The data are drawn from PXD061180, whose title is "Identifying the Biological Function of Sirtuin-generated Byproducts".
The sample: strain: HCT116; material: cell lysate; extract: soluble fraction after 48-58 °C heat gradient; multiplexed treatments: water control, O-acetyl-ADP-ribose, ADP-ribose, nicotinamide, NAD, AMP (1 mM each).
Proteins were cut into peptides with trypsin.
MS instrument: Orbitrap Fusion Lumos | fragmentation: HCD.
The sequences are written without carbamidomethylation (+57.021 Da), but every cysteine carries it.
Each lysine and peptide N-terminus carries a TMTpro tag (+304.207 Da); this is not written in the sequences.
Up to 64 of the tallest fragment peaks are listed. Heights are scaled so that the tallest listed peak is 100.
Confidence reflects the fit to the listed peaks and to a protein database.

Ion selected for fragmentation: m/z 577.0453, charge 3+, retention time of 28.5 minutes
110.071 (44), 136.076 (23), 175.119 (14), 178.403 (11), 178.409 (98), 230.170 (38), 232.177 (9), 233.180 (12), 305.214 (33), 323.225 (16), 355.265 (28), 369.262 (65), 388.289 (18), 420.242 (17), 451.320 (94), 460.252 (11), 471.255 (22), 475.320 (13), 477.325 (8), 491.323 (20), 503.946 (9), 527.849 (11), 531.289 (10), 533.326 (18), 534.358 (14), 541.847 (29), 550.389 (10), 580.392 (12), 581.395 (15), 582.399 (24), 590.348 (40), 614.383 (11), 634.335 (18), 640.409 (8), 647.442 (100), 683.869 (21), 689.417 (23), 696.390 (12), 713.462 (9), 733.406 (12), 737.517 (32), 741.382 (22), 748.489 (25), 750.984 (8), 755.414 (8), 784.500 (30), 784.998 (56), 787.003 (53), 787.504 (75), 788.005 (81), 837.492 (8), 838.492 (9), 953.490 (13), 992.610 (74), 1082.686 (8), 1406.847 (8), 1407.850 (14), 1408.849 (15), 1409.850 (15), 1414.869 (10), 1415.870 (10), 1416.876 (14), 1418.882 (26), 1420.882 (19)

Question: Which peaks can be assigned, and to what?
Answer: 451.320 -> y1, 550.389 -> y2, 647.442 -> y3, 748.489 -> y4, 992.610 -> y6, 737.517 -> b1, 369.262 -> b1^2+, 491.323 -> b3^2+, 1082.686 -> b4, 541.847 -> b4^2+, 305.214 -> tag ion

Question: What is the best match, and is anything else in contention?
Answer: KPFTPVK [99%]

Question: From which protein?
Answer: Phenylalanine--tRNA ligase alpha subunit (FARSA, Q9Y285), residues 343 to 349.

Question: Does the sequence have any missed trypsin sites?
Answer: None.

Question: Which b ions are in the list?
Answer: b1, b3 and b4.

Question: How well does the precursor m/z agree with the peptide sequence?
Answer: The calculated m/z comes out at 577.0446, for an error of +1.2 ppm.